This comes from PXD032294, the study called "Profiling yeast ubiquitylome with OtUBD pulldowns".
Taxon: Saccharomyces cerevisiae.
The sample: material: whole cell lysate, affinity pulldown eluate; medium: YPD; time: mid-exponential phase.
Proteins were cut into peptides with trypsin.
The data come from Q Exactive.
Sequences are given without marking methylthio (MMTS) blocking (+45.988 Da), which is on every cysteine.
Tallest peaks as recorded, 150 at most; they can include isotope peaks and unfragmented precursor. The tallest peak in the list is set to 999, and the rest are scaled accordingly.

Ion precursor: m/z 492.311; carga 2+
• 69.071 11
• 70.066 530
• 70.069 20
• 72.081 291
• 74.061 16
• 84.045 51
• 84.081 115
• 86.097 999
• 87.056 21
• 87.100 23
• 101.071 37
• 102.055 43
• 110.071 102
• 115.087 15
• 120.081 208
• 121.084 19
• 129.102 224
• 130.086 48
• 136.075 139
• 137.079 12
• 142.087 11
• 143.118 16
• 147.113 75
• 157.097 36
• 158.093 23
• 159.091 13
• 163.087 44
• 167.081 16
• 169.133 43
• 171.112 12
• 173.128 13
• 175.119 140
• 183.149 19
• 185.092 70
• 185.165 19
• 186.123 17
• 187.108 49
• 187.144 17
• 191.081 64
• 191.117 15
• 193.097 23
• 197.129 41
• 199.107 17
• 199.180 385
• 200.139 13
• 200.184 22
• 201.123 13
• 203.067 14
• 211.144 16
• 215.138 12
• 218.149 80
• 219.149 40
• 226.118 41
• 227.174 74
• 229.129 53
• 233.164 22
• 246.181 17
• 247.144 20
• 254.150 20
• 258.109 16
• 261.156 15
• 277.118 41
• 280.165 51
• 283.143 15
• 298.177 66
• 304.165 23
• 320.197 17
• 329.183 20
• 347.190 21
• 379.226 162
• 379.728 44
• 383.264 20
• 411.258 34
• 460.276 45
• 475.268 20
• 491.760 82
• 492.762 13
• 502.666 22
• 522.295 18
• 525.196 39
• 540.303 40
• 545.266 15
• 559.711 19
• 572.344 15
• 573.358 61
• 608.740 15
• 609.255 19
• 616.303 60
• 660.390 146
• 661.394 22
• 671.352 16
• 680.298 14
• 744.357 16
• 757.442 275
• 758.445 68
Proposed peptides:
1. LIPSILEAK (99%)
Formula: C46H82N10O13
Monoisotopic mass: 982.6063 Da
Intensity explained: 64%
Backbone bonds with an ion: 7 of 8
Source protein: Transcriptional regulatory protein ASH1 (ASH1, P34233)
Residues: 264-272
Protein's organism: Saccharomyces cerevisiae
Precursor neutral mass: 982.607 Da
Annotated peaks:
- P immonium, 70.066
- E-H2O immonium, 84.045
- K-NH3 immonium, 84.081
- L/I immonium, 86.097
- L/I immonium M+1, 87.100
- E immonium, 102.055
- y1-H2O, 129.102
- y1-NH3, 130.086
- y1, 147.113
- internal PS-CO, 157.097
- internal PS-H2O, 167.081
- internal IP-CO, 183.149
- internal PS, 185.092
- a2, 199.180
- y2-H2O, 200.139
- a2 M+1, 200.184
- y2-NH3, 201.123
- internal IP, 211.144
- y2, 218.149
- b2, 227.174
- internal IPS-H2O, 280.165
- internal IPS, 298.177
- y3-H2O, 329.183
- y3, 347.190
- y7^2, 379.226
- y7^2 M+1, 379.728
- a4, 383.264
- b4, 411.258
- y4, 460.276
- internal PSILE, 540.303
- y5, 573.358
- y6, 660.390
- y6 M+1, 661.394
- y7, 757.442
- y7 M+1, 758.445